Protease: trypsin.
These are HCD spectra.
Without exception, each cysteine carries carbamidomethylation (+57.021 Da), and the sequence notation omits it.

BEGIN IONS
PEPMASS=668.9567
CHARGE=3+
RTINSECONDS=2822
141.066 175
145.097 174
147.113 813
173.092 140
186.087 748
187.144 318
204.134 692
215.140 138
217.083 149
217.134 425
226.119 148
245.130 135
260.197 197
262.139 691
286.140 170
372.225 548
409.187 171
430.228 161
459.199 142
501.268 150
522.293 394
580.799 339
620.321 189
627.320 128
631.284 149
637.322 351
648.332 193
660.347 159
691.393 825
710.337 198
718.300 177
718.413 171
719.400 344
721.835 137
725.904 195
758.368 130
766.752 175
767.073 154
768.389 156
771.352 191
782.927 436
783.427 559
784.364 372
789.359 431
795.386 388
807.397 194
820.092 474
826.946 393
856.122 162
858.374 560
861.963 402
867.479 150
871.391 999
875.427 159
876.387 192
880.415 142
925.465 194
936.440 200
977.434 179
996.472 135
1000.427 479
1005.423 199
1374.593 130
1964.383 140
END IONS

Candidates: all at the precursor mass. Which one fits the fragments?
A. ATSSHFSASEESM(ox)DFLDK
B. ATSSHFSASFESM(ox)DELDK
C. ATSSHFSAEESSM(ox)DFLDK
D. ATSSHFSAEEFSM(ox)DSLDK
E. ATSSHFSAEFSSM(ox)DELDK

Option: A; peptide: ATSSHFSASEESM(ox)DFLDK. b and y ion matches: 13 for A, 7 for B, 10 for C, 6 for D and 6 for E.

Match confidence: secure, 99%
Fragment matches:
871.39: y7+
147.11: y1+
262.14: y2+
858.37: b9-H2O+
1000.43: y8+
789.36: b8+
522.29: y4+
784.36: y6+
637.32: y5+
1005.42: b10+
876.39: b9+
771.35: b8-H2O+
977.43: a10+
145.10: a2+
631.28: b6+
459.20: internal-SSHF
173.09: b2+
1374.59: y12+